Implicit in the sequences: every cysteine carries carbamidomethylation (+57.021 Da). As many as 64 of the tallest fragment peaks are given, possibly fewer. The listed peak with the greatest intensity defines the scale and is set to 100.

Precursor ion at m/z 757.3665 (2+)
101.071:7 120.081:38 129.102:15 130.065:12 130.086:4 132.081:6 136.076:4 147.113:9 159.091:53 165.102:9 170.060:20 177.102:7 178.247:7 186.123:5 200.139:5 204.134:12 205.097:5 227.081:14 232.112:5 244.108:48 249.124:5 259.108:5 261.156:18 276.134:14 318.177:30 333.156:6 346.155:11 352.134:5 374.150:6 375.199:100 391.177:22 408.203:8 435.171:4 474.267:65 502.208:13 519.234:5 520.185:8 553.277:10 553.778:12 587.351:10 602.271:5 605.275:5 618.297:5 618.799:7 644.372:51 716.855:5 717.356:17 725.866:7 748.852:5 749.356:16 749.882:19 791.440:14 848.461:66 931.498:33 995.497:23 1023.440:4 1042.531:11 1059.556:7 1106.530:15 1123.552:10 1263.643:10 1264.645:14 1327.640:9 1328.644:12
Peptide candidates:
1) WGFQM[Oxidation]GFGIVGGGGK (0.99)
Elemental formula: C70H100N18O18S
Calculated monoisotopic mass: 1512.7184 Da
Precursor mass error: +0.1 ppm
Explained intensity: 76%
Cleavages seen: 14 of 14
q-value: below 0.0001
Precursor neutral mass: 1512.718 Da
Residues whose order the peaks leave open: none
What each peak is:
101.071 7 imm. Q
120.081 38 imm. F
129.102 15 y1-H2O
130.065 12 ?
130.086 4 y1-NH3
132.081 6 ?
136.076 4 ?
147.113 9 y1
159.091 53 imm. W
165.102 9 ?
170.060 20 ?
177.102 7 int GF-CO
178.247 7 ?
186.123 5 y2-H2O
200.139 5 ?
204.134 12 y2
205.097 5 int GF
227.081 14 ?
232.112 5 ?
244.108 48 b2
249.124 5 ?
259.108 5 ?
261.156 18 y3
276.134 14 int FQ
318.177 30 y4
333.156 6 int GFQ
346.155 11 ?
352.134 5 int M[Oxidation]GF
374.150 6 ?
375.199 100 y5
391.177 22 b3
408.203 8 ?
435.171 4 ?
474.267 65 y6
502.208 13 b4-NH3
519.234 5 b4
520.185 8 ?
553.277 10 ?
553.778 12 ?
587.351 10 y7
602.271 5 b5-CH4SO
605.275 5 ?
618.297 5 ?
618.799 7 ?
644.372 51 y8
716.855 5 ?
717.356 17 ?
725.866 7 ?
748.852 5 precursor-NH3++
749.356 16 ?
749.882 19 ?
791.440 14 y9
848.461 66 y10
931.498 33 y11-CH4SO
995.497 23 y11
1023.440 4 b9-NH3
1042.531 11 ?
1059.556 7 y12-CH4SO
1106.530 15 y12-NH3
1123.552 10 y12
1263.643 10 y14-CH4SO
1264.645 14 y14-CH4SO isotope
1327.640 9 y14
1328.644 12 y14 isotope

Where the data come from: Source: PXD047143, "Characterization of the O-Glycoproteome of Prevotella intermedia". The sample comes from Prevotella intermedia ATCC 25611 = DSM 20706. Recorded for this sample: strain: ATCC 25611. Proteins were digested with trypsin. The instrument used was Orbitrap Fusion Lumos.